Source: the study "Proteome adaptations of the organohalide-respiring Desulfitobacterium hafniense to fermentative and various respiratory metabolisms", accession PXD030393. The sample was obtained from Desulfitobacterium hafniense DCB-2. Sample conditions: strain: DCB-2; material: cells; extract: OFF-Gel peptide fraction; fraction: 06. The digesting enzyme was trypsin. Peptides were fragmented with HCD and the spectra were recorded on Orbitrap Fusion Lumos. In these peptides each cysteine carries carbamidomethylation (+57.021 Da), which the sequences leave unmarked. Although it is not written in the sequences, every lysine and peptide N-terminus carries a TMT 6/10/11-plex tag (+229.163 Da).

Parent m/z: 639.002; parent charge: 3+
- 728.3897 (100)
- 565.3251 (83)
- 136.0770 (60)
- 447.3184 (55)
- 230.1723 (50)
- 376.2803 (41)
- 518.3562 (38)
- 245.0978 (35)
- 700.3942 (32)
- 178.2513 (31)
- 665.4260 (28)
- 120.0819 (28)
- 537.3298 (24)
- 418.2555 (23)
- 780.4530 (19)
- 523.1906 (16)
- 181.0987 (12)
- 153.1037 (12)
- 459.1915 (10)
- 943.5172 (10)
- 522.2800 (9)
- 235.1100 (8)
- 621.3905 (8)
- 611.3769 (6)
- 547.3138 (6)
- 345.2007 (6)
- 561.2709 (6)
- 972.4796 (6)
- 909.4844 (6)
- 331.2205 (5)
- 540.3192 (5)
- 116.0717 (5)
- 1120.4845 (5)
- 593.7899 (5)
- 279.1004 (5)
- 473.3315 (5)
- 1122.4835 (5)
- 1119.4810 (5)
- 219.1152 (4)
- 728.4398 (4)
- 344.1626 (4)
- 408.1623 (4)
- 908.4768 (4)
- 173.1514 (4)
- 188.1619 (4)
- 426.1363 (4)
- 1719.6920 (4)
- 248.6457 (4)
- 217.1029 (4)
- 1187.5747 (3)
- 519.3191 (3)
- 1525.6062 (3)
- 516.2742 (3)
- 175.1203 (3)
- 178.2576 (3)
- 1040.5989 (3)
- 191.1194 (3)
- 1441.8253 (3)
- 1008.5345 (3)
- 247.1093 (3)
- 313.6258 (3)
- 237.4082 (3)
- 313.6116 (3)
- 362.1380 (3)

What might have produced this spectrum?
TSFYPM[+15.9949]YDFAAK (probable); or TSFYP[+15.9949]MYDFAAK (unlikely)

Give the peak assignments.
376.2803 (y1), 447.3184 (y2), 518.3562 (y3), 665.4260 (y4), 780.4530 (y5), 943.5172 (y6), 331.2205 (b1), 418.2555 (b2), 565.3251 (b3), 728.3897 (b4), 972.4796 (b6), 547.3138 (b3-H2O), 908.4768 (b6-CH4SO), 537.3298 (a3), 700.3942 (a4), 191.1194 (FA-CO internal), 217.1029 (PM[+15.9949]-CO internal), 219.1152 (FA internal), 235.1100 (SF internal), 245.0978 (PM[+15.9949] internal), 279.1004 (YD internal), 408.1623 (YPM[+15.9949] internal), 426.1363 (M[+15.9949]YD internal), 523.1906 (PM[+15.9949]YD internal), 120.0819 (imm F), 136.0770 (imm Y), 230.1723 (whole tag)